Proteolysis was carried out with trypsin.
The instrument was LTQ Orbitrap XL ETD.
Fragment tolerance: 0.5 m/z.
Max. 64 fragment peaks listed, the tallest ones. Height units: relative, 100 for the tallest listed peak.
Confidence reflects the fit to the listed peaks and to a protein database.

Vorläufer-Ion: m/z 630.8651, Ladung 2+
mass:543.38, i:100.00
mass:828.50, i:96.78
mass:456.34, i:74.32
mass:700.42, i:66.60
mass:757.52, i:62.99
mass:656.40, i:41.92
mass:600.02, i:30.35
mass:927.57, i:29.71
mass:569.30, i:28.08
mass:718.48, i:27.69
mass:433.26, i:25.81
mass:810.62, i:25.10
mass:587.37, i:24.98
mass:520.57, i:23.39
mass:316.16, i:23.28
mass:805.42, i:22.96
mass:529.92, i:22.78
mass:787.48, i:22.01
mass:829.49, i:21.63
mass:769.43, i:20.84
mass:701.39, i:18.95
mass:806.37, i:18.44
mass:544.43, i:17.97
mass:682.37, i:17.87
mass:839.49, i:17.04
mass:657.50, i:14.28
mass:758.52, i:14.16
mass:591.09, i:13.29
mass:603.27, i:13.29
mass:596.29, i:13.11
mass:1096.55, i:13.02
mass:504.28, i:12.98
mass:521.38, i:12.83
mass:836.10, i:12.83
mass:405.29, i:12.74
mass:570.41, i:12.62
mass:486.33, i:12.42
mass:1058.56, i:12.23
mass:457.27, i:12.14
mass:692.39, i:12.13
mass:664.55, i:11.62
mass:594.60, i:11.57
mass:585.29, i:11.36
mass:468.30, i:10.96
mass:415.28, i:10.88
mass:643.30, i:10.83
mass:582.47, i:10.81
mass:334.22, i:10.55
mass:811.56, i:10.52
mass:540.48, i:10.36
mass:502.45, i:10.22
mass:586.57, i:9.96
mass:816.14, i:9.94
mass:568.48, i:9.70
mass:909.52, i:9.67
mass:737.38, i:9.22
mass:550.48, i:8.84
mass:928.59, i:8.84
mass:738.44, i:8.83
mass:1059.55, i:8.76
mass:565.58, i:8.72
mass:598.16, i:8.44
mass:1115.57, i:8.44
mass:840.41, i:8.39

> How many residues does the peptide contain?
Peptide length = 12 residues.

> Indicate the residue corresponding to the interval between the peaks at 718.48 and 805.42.
Delta = 86.94; match: serine (S) (residue mass 87.03).

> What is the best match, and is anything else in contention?
TTMVATLSPLVK
Confidence in the match: near certain, 99%

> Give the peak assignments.
316.16: b3-H2O
334.22: b3
405.29: a4
433.26: b4
456.34: y4
457.27: y4 iso1
486.33: b5-H2O
504.28: b5
529.92: y10++
543.38: y5
544.43: y5 iso1
587.37: b6-H2O
656.40: y6
657.50: y6 iso1
700.42: b7-H2O
701.39: b7-H2O iso1
718.48: b7
757.52: y7
758.52: y7 iso1
787.48: b8-H2O
805.42: b8
828.50: y8
829.49: y8 iso1
927.57: y9
928.59: y9 iso1
1058.56: y10
1059.55: y10 iso1
1096.55: b11-H2O

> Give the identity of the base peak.
The ion observed at m/z 543.38 is y5. It represents the last 5 residues (SPLVK), charge 1+.

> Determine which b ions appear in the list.
b3, b4, b5, b7 and b8.

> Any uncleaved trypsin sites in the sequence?
Missed cleavages: none.